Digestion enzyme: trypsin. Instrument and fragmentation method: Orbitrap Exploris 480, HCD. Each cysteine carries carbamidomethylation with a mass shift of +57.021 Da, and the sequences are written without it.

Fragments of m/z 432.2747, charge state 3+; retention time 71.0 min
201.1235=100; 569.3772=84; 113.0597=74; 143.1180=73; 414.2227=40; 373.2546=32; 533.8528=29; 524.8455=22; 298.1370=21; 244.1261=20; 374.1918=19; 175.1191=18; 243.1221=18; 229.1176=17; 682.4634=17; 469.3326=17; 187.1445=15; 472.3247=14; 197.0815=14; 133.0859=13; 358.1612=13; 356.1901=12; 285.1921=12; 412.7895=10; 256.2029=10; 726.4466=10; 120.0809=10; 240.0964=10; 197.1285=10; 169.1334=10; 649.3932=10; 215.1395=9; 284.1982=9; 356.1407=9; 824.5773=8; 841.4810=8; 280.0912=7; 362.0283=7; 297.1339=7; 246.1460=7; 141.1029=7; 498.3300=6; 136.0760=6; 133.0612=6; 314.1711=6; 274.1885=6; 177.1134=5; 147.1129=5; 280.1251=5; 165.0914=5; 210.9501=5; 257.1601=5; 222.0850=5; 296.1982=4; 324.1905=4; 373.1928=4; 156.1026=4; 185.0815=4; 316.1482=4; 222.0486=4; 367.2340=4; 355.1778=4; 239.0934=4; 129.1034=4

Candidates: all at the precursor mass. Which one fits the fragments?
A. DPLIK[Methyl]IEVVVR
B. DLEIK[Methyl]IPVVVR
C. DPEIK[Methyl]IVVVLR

B, namely DLEIK[Methyl]IPVVVR. b and y ions matched to peaks: 4 for A, 14 for B and 1 for C.

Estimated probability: 0.90
What each peak is: int. PV-CO 169.1334, y1 175.1191, int. PV 197.1285, a2 201.1235, b2 229.1176, int. IK[Methyl] 256.2029, y2-NH3 257.1601, y2 274.1885, y5 2+ 285.1921, int. PVV 296.1982, b3 358.1612, y3 373.2546, y7 2+ 412.7895, y8 2+ 469.3326, y4 472.3247, int. LEIK[Methyl] 498.3300, y9-H2O 2+ 524.8455, y9 2+ 533.8528, y5 569.3772, y6 682.4634, b6 726.4466, y7 824.5773